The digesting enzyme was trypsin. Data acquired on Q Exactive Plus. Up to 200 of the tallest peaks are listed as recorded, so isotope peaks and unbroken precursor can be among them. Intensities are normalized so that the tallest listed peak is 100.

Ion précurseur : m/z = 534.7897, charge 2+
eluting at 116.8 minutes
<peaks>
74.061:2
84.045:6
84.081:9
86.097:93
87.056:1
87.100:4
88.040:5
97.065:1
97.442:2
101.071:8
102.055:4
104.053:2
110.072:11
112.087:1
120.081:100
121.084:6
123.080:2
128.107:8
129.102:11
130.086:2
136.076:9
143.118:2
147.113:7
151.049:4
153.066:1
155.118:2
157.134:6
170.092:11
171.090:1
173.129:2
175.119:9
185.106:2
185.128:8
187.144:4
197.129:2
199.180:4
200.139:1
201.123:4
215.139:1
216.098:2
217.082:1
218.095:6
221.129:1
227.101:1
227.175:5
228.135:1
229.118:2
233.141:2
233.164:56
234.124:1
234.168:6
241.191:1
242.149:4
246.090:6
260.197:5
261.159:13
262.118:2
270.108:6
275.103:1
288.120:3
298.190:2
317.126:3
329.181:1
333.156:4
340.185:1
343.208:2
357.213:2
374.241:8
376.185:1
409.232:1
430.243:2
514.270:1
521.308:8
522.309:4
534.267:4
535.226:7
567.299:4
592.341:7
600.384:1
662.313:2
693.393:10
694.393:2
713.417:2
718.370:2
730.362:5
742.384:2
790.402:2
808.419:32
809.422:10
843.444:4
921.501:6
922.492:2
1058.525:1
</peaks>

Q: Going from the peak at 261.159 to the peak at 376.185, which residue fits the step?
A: Here the gap is 115.026, a match for aspartate (D) with its residue mass of 115.027.

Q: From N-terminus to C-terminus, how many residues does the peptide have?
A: 9 amino acid residues.

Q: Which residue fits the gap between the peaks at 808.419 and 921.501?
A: Subtraction gives 113.082, which matches the residue mass of leucine or isoleucine (L/I) (113.084).

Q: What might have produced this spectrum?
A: FLDTAFNLK (99%)

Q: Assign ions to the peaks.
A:
immonium F: 120.081
immonium L/I: 86.097
a2: 233.164
y7: 808.419
b2: 261.159
y1-H2O: 129.102
y6: 693.393
y7 13C: 809.422
immonium K-NH3: 84.081
y4: 521.308
y3: 374.241
y5: 592.341
y1: 147.113
y8: 921.501
immonium F 13C: 121.084
a2 13C: 234.168
internal-DTA-H2O: 270.108
y2: 260.197
immonium D: 88.040
internal-AFN: 333.156
immonium L/I 13C: 87.100
y4 13C: 522.309
internal-LD-CO: 201.123
internal-DTA: 288.120
y7-H2O: 790.402
y1-NH3: 130.086
immonium T: 74.061
y6 13C: 694.393
internal-LD: 229.118
y3-NH3: 357.213
internal-FN: 262.118
immonium N: 87.056
internal-NL-CO: 200.139
b3: 376.185
internal-DT: 217.082
internal-NL: 228.135
internal-FN-CO: 234.124

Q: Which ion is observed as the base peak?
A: The peak at m/z 120.081 is assigned to immonium F, which represents the immonium ion of phenylalanine.